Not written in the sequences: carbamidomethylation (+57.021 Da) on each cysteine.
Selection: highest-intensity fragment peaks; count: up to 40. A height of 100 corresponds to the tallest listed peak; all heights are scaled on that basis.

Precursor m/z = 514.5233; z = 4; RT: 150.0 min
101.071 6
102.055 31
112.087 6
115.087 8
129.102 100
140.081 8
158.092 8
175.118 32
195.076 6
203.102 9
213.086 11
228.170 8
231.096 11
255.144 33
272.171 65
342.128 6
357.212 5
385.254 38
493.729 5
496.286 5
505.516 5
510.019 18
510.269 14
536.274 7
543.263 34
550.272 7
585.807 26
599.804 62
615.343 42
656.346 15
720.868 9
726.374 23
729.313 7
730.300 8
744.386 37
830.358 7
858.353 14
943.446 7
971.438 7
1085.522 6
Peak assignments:
  101.071 Q immonium
  102.055 E immonium
  112.087 R-NH3 immonium
  158.092 y1-NH3
  175.118 y1
  203.102 int ET-CO
  213.086 int ET-H2O
  228.170 b2
  231.096 int ET
  255.144 y2-NH3
  272.171 y2
  357.212 b3
  385.254 y3
  496.286 y4-H2O
  510.019 precursor-H2O++++
  510.269 precursor-NH3++++
  543.263 b9++
  599.804 b10++
  615.343 y5
  656.346 b11++
  720.868 b12++
  726.374 y6-H2O
  744.386 y6
  1085.522 b9
Putative peptide: VKEDVDRDQLIETEIPR 98%
Modifications: none
Mass error: -0.1 ppm
Share of listed intensity explained: 70%
Bonds covered: 9 of 16
Organism: Brugia malayi
Stretches of unproven order: V1-K2, D4-Q9, T13-E14

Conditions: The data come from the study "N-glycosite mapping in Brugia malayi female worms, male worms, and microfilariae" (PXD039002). Species of origin: Brugia malayi. Conditions of this sample: material: whole worms; time: adult male; treatment: PNGase F deglycosylation in 18O water; extract: total tryptic peptides (no enrichment). Digest: trypsin. MS instrument: Q Exactive.